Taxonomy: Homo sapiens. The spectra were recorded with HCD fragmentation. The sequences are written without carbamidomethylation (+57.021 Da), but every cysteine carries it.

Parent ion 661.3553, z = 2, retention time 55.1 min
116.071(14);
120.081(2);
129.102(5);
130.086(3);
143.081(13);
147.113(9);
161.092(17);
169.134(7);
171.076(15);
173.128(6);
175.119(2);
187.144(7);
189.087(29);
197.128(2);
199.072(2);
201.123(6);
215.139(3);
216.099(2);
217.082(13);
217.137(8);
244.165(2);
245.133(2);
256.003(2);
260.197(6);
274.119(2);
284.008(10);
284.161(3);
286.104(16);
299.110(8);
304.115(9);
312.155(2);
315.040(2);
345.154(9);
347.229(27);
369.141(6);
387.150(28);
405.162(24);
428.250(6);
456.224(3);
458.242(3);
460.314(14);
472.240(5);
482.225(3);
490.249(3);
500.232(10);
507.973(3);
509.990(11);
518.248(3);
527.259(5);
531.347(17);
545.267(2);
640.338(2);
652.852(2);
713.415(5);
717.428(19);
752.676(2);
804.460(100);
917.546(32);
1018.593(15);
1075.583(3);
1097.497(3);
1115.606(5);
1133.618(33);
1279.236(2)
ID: STDTISWALSLK [0.99]
Calculated mass: 1320.6925 Da
Bonds covered: 10 of 11
Protein: C-type lectin domain family 4 member E (CLEC4E, Q9ULY5)
Organism: Homo sapiens
Labelled peaks: y1-H2O+ at 129.102, y1-NH3+ at 130.086, y1+ at 147.113, a2+ at 161.092, b2-H2O+ at 171.076, IS-CO internal at 173.128, TI-CO internal at 187.144, b2+ at 189.087, TI-H2O internal at 197.128, TD-H2O internal at 199.072, IS internal at 201.123, TI internal at 215.139, TD internal at 217.082, y2+ at 260.197, SW internal at 274.119, b3-H2O+ at 286.104, b3+ at 304.115, SWA internal at 345.154, y3+ at 347.229, b4-H2O+ at 387.150, b4+ at 405.162, ISWA internal at 458.242, y4+ at 460.314, a5+ at 490.249, b5-H2O+ at 500.232, b5+ at 518.248, y5+ at 531.347, y6+ at 717.428, y7+ at 804.460, y8+ at 917.546, y9+ at 1018.593, y10-H2O+ at 1115.606, y10+ at 1133.618